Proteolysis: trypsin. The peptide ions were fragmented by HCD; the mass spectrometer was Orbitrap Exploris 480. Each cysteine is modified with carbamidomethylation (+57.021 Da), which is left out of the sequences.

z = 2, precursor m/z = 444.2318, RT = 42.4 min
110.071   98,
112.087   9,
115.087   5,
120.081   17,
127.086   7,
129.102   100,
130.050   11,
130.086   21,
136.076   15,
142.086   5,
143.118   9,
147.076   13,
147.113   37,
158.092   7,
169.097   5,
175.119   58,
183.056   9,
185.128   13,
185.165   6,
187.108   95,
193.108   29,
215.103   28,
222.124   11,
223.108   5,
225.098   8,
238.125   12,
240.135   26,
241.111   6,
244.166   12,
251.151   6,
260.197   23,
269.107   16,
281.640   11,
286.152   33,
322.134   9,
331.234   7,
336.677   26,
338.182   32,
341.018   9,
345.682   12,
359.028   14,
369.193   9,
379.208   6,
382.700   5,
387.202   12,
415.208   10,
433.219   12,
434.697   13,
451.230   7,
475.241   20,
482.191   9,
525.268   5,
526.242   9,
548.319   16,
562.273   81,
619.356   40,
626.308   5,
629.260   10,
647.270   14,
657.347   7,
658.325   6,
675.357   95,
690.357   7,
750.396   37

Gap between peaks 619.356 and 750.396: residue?
For a gap of 131.040, the match is methionine (M), with residue mass 131.040.

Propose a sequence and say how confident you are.
HMAPYLR
Confidence: very likely, 95%
Competing matches: -

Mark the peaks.
immonium H	110.071
y1	175.119
y5	619.356
y6	750.396
b2	269.107
y4	548.319
immonium Y	136.076
b3-H2O	322.134
immonium R-NH3	112.087
y1-NH3	158.092
a2	241.111

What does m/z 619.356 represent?
That's y5 at m/z 619.356, in other words the last 5 residues (APYLR), charge 1+.